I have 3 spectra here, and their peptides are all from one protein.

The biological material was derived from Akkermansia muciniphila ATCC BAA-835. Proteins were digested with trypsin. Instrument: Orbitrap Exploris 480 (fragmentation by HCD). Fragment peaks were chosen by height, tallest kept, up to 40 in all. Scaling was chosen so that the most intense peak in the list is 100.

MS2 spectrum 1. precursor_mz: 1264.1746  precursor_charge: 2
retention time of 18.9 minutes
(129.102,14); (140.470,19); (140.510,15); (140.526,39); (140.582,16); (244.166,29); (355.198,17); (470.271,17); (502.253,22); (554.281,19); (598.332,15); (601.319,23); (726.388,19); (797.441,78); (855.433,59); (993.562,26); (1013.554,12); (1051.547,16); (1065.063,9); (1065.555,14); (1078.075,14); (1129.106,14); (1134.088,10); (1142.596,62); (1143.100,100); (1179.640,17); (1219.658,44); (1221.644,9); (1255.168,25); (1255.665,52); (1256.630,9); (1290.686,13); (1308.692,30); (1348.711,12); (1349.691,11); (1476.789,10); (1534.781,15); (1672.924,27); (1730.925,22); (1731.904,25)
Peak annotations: 244.166 is y2; 502.253 is y4; 601.319 is y5; 797.441 is y7; 993.562 is y9; 1219.658 is y11; 1348.711 is y12; 1476.789 is y13; 1672.924 is y15; 1065.063 is y19++; 1129.106 is y20++; 470.271 is b6; 598.332 is b7; 726.388 is b8; 855.433 is b9; 1051.547 is b11; 1179.640 is b12; 1308.692 is b13; 1534.781 is b15; 1730.925 is b17; 1013.554 is b20++; 1078.075 is b21++; 1142.596 is b22++; 129.102 is y1-H2O; 355.198 is y3-H2O; 1290.686 is b13-H2O; 1134.088 is b22-NH3++; 1255.168 is precursor-H2O++; 1255.665 is precursor-NH3++; 554.281 is internal-PVVEE; 1143.100 is b22++ iso1
Interpretation: GGGVKAQQEPVKEPEPVPVVEEPK
Confidence: very high

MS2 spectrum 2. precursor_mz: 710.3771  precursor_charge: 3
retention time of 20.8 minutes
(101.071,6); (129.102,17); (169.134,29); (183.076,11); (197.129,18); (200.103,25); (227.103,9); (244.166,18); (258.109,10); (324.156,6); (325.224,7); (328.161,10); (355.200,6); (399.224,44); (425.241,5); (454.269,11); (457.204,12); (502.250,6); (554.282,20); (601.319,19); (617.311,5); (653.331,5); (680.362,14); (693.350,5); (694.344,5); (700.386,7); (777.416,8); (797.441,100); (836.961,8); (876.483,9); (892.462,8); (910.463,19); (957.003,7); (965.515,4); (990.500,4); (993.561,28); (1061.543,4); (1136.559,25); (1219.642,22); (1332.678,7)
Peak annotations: 244.166 is y2; 502.250 is y4; 601.319 is y5; 700.386 is y6; 797.441 is y7; 399.224 is y7++; 993.561 is y9; 836.961 is y15++; 965.515 is y17++; 200.103 is b2; 328.161 is b3; 457.204 is b4; 653.331 is b6; 910.463 is b8; 1136.559 is b10; 617.311 is b11++; 1332.678 is b12; 129.102 is y1-H2O; 355.200 is y3-H2O; 957.003 is y17-NH3++; 183.076 is b2-NH3; 169.134 is internal-PV-CO; 197.129 is internal-PV; 227.103 is internal-EP; 258.109 is internal-QE; 324.156 is internal-PEP; 325.224 is internal-PVK; 425.241 is internal-PVVE; 454.269 is internal-EPVK; 554.282 is internal-PVVEE; 680.362 is internal-PVKEPE; 101.071 is imm(Q)
Interpretation: AQQEPVKEPEPVPVVEEPK
Confidence: very high

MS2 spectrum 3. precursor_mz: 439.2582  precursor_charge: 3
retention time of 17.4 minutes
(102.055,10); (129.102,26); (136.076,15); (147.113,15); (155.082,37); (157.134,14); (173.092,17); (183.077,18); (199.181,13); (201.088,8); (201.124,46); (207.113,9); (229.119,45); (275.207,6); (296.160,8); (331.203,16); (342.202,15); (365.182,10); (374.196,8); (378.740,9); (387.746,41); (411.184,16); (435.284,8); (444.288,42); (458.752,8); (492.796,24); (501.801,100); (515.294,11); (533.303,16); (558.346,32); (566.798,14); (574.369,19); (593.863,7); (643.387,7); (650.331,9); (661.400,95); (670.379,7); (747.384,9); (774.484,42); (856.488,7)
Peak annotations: 147.113 is y1; 275.207 is y2; 574.369 is y5; 661.400 is y6; 331.203 is y6++; 774.484 is y7; 387.746 is y7++; 444.288 is y8++; 501.801 is y9++; 558.346 is y10++; 593.863 is y11++; 201.088 is b2; 129.102 is y1-H2O; 643.387 is y6-H2O; 378.740 is y7-H2O++; 435.284 is y8-H2O++; 492.796 is y9-H2O++; 183.077 is b2-H2O; 296.160 is b3-H2O; 411.184 is b4-H2O; 102.055 is a1; 173.092 is a2; 201.124 is internal-LS; 229.119 is internal-LD; 342.202 is internal-LDL
Interpretation: EALDLLSGNKKK
Confidence: very high

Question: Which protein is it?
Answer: Translation initiation factor IF-2 (infB, B2UQQ3).

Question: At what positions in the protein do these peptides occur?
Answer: EALDLLSGNKKK (45-56), GGGVKAQQEPVKEPEPVPVVEEPK (155-178), AQQEPVKEPEPVPVVEEPK (160-178).

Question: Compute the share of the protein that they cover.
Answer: 5% coverage, from 36 of 683 residues.